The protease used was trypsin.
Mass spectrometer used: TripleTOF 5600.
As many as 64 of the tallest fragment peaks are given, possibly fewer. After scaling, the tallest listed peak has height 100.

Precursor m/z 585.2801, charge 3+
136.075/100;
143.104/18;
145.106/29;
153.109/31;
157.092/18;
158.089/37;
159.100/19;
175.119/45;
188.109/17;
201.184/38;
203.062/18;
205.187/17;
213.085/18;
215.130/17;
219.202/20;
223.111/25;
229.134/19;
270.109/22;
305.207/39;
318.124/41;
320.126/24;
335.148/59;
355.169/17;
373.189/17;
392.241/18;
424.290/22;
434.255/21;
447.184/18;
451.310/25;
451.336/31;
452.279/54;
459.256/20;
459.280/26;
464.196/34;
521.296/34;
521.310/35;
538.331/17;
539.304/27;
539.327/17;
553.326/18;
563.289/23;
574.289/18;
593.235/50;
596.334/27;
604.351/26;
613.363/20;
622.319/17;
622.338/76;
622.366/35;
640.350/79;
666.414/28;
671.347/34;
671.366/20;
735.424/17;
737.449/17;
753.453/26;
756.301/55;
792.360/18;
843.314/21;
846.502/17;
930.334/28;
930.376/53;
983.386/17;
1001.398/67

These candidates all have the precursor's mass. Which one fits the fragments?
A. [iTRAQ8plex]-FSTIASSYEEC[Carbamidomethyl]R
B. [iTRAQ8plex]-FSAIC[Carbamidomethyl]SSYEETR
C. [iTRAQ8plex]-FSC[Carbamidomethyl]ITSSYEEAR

[iTRAQ8plex]-FSTIASSYEEC[Carbamidomethyl]R, candidate A. Looking at matched b and y ions, we get 12 for A, 3 for B and 3 for C.

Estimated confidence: very strong, 99%
Peak labels: Y immonium = 136.08, y1 = 175.12, y2-NH3 = 318.12, y2 = 335.15, a1 = 424.29, b1 = 452.28, y3 = 464.20, b2-H2O = 521.30, b2 = 539.30, y4 = 593.24, b3-H2O = 622.34, b3 = 640.35, b4-H2O = 735.42, b4 = 753.45, y5 = 756.30, y6 = 843.31, y7 = 930.38, y8-H2O = 983.39, y8 = 1001.40